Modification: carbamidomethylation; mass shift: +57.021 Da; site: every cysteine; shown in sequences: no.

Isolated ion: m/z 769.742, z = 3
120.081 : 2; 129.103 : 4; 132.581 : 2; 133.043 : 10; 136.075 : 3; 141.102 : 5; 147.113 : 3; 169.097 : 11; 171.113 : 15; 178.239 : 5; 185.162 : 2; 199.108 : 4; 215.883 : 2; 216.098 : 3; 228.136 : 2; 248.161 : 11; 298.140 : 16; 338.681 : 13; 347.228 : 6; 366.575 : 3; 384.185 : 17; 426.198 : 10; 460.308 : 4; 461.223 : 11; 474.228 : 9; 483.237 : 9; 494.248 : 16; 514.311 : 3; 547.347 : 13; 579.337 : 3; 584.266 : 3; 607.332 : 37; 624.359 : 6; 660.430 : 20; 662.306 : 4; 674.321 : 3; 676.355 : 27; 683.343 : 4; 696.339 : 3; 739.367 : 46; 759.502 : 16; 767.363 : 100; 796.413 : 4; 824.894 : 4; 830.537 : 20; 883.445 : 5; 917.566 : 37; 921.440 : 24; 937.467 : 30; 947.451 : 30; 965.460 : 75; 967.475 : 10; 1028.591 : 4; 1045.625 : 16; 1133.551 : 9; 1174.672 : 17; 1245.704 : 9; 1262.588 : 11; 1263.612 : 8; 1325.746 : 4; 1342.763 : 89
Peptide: RHAELCPTPAEQSAVLSLVTK - 0.99
PTMs: only the fixed ones | Molecular formula: C99H167N29O32S | Explained intensity: 83% | Measured neutral mass: 2306.204 Da
Assignments: 129.10 = y1-H2O, 133.04 = immonium C(cam), 141.10 = PA-CO internal, 147.11 = y1, 169.10 = PA internal, 171.11 = AV internal, 199.11 = PT internal, 216.10 = QS internal, 248.16 = y2, 298.14 = PAE internal, 347.23 = y3, 384.19 = b6++, 426.20 = PAEQ internal, 460.31 = y4, 474.23 = b8-H2O++, 483.24 = b8++, 494.25 = b4, 514.31 = y10-H2O++, 547.35 = y5, 579.34 = a5, 584.27 = PAEQSA internal, 607.33 = b5, 660.43 = y6, 739.37 = a6, 759.50 = y7, 767.36 = b6, 830.54 = y8, 917.57 = y9, 937.47 = a8, 947.45 = b8-H2O, 965.46 = b8, 1028.59 = y10-NH3, 1045.63 = y10, 1133.55 = b10, 1174.67 = y11, 1245.70 = y12, 1262.59 = b11, 1325.75 = y13-NH3, 1342.76 = y13

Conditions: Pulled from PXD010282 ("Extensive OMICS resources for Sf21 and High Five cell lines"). Organisms in this study: Spodoptera frugiperda and Trichoplusia ni. Sample conditions: strain: High Five; material: cells; extract: tryptic peptides, high pH reversed-phase prefractionated; method: MaxQuant Andromeda peak list, HCD FTMS. The peptides result from digestion with trypsin. Fragment m/z values are singly charged equivalents where a charge could be assigned, and as recorded otherwise.